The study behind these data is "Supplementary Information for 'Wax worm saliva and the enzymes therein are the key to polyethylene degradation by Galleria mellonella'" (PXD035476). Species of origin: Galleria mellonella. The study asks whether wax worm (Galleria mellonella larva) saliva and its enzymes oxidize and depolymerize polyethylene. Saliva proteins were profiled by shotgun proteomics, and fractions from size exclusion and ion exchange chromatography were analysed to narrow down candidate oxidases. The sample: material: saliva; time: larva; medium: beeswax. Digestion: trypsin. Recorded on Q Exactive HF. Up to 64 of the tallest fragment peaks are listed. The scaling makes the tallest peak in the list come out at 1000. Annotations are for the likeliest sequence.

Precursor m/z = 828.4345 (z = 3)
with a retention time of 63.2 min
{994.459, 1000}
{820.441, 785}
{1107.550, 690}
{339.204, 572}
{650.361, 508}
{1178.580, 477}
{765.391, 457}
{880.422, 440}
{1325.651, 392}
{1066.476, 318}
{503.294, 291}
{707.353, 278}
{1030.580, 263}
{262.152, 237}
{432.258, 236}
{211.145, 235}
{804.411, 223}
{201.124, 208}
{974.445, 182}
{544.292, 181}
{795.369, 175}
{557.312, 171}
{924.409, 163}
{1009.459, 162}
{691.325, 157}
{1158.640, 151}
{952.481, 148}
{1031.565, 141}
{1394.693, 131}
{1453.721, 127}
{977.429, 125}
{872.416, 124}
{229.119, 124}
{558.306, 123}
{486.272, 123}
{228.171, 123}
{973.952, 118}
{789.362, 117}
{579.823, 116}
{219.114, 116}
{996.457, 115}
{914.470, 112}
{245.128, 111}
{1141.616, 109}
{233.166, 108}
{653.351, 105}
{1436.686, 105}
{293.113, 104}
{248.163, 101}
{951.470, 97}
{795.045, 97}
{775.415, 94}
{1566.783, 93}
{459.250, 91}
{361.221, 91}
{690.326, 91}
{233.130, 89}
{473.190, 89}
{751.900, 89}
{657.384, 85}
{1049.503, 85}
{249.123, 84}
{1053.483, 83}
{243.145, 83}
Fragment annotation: y9 994.459, b7 820.441, y10 1107.550, internal PLQ 339.204, y6 650.361, y11 1178.580, y7 765.391, y8 880.422, y12 1325.651, y5 503.294, b6 707.353, b9 1030.580, y2 262.152, y4 432.258, internal IP 211.145, b5 544.292, internal PLQFA 557.312, b10 1158.640, y13 1453.721, y9-NH3 977.429, y5-NH3 486.272, internal KV 228.171, b10²⁺ 579.823, internal FA 219.114, y2-NH3 245.128, b10-NH3 1141.616, b11²⁺ 653.351, y13-NH3 1436.686, y14 1566.783, b8²⁺ 459.250, y3 361.221, b6-NH3 690.326, y5-H2O²⁺ 243.145
Sequences that fit:
#1 MANKVYIPLQFALNDDFAAVSR 99%
Mods: none; Calculated mass: 2482.2679 Da; Bonds covered: 16 of 21; Neutral mass: 2482.282 Da; Order not fixed by the main ion series: M1-V5, S21-R22